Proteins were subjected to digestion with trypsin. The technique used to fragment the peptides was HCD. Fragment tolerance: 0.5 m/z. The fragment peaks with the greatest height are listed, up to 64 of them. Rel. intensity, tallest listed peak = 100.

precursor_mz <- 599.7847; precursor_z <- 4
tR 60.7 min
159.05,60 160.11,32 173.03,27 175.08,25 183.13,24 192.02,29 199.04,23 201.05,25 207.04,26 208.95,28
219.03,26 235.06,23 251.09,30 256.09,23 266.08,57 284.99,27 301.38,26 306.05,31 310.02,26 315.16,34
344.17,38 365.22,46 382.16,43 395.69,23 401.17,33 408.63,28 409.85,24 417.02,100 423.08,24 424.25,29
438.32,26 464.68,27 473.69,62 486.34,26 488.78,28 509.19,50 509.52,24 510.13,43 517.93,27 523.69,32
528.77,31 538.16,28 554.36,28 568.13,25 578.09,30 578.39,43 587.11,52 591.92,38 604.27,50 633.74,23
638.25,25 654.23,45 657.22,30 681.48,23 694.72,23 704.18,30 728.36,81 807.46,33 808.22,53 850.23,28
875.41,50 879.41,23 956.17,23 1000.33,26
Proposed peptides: no reliable match
Neutral mass: 2395.110 Da